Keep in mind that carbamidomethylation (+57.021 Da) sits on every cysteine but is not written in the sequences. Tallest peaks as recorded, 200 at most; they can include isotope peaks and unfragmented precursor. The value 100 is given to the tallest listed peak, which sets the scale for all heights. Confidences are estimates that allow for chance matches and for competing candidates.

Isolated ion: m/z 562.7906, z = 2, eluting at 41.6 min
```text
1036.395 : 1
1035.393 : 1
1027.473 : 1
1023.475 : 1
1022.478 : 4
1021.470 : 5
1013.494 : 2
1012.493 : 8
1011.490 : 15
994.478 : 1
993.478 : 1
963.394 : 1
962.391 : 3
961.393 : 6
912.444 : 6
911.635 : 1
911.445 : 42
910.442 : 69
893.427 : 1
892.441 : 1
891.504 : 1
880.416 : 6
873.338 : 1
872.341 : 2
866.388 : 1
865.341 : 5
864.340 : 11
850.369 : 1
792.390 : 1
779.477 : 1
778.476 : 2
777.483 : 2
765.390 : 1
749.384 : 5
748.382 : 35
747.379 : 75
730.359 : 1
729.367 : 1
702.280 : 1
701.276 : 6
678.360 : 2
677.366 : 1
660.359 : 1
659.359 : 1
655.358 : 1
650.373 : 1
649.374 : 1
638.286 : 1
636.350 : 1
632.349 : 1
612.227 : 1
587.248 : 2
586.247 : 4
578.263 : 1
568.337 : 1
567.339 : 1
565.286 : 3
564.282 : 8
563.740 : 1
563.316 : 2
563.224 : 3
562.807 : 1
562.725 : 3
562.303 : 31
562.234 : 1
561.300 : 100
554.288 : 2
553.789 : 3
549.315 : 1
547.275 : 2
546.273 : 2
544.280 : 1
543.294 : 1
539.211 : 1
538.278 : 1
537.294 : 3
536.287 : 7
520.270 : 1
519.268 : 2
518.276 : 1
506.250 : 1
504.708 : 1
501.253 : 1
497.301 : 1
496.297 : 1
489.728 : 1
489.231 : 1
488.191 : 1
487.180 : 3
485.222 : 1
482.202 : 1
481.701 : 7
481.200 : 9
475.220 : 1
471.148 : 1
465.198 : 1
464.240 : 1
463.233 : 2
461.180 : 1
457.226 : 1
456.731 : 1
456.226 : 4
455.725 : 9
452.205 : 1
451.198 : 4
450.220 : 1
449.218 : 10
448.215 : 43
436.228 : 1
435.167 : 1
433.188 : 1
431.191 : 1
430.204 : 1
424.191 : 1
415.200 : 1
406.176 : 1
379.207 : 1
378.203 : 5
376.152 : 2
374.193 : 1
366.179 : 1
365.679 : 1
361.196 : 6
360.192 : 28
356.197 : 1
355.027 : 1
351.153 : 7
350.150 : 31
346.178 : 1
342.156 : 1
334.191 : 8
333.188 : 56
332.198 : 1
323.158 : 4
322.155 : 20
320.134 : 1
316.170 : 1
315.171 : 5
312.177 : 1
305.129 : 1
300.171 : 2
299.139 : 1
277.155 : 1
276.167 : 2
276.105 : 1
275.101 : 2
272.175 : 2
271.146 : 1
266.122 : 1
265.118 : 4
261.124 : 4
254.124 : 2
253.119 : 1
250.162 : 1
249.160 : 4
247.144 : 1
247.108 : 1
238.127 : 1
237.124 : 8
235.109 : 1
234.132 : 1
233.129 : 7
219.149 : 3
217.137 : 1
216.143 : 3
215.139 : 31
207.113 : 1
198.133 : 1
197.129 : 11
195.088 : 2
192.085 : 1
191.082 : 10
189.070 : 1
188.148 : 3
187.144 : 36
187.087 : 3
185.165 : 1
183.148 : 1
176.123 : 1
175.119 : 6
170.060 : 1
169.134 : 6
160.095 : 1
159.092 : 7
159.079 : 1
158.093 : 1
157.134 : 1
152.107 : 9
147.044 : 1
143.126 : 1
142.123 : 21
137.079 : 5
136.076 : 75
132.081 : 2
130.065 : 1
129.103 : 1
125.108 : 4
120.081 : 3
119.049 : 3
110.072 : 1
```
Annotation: 175.119 y1 +R, 276.167 y2 +T, 333.188 y3 +G, 448.215 y4 +D, 747.379 y6 +WI, 374.193 y6++, 910.442 y7 +Y, 455.725 y7++, 1011.490 y8 +T, 506.250 y8++, 215.139 b2 +LT, 378.203 b3 +Y, 677.366 b5 +WI, 792.390 b6 +D, 158.093 y1-NH3, 430.204 y4-H2O, 431.191 y4-NH3, 543.294 y5-H2O, 729.367 y6-H2O, 730.359 y6-NH3, 365.679 y6-NH3++, 993.478 y8-H2O, 197.129 b2-H2O, 360.192 b3-H2O, 546.273 b4-H2O, 659.359 b5-H2O, 187.144 a2, 649.374 a5, 553.789 parent-H2O++, 237.124 int. TY-CO, 247.108 int. TY-H2O, 265.118 int. TY, 272.175 int. WI-CO, 300.171 int. WI, 322.155 int. YW-CO, 350.150 int. YW, 415.200 int. WID, 433.188 int. TYW-H2O, 451.198 int. TYW, 463.233 int. YWI, 564.282 int. TYWI, 578.263 int. YWID, 136.076 immonium Y, 159.092 immonium W, 137.079 immonium Y isotope, 160.095 immonium W isotope, 176.123 y1 isotope, 188.148 a2 isotope, 198.133 b2-H2O isotope, 216.143 b2 isotope, 238.127 int. TY-CO isotope, 266.122 int. TY isotope, 323.158 int. YW-CO isotope, 334.191 y3 isotope, 351.153 int. YW isotope, 361.196 b3-H2O isotope, 379.207 b3 isotope, 449.218 y4 isotope, 450.220 y4 2nd isotope, 452.205 int. TYW isotope, 456.226 y7++ isotope, 456.731 y7++ 2nd isotope, 464.240 int. YWI isotope, 554.288 parent-H2O++ isotope, 565.286 int. TYWI isotope, 650.373 a5 isotope, 660.359 b5-H2O isotope, 748.382 y6 isotope, 749.384 y6 2nd isotope, 911.445 y7 isotope, 912.444 y7 2nd isotope, 994.478 y8-H2O isotope, 1012.493 y8 isotope, 1013.494 y8 2nd isotope
Putative IDs: {"LTYWIDGTR": 0.99}
PTMs: none | Molecular formula: C52H77N13O15 | Theoretical neutral mass: 1123.5662 Da | Precursor mass error: +0.4 ppm | Matched intensity: 66% | Bond coverage: 7 of 8 | Taxon: Homo sapiens | Observed mass: 1123.567 Da | Stretches of unproven order: W4-I5

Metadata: Source species: Homo sapiens. Peptide fragmentation: HCD.